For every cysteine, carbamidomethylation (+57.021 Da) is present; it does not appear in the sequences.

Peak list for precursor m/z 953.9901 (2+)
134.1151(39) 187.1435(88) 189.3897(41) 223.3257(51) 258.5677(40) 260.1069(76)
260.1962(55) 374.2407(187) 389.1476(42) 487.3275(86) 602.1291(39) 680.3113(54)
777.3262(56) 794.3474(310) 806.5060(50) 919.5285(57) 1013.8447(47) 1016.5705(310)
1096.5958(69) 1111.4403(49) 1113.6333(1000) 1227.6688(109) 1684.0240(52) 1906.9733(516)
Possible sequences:
1. KYMQENPPPTAYLNLK	probable, 90%
Modified residues: none
Error: -0.1 ppm
Intensity explained: 86%
Neutral mass: 1905.966 Da
Marked peaks:
134.1151(39)(unassigned) 187.1435(88)(unassigned) 189.3897(41)(unassigned) 223.3257(51)(unassigned) 258.5677(40)(unassigned) 260.1069(76)(int MQ)
260.1962(55)(y2) 374.2407(187)(y3) 389.1476(42)(int MQE) 487.3275(86)(y4) 602.1291(39)(unassigned) 680.3113(54)(b5)
777.3262(56)(b6-17) 794.3474(310)(b6) 806.5060(50)(unassigned) 919.5285(57)(y8) 1013.8447(47)(unassigned) 1016.5705(310)(y9)
1096.5958(69)(y10-17) 1111.4403(49)(unassigned) 1113.6333(1000)(y10) 1227.6688(109)(y11) 1684.0240(52)(unassigned) 1906.9733(516)(prec)

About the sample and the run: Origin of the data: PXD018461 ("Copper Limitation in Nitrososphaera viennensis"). The origin of the sample is Nitrososphaera viennensis EN76. Conditions of this sample: strain: EN76; material: cells; treatment: copper limitation (TETA chelator); time: 13 days; extract: TRIzol protein extract. The protease used was trypsin. The peptides were measured on Q Exactive Plus. Processing: isotope clusters collapsed and converted to charge 1; other peaks left as measured.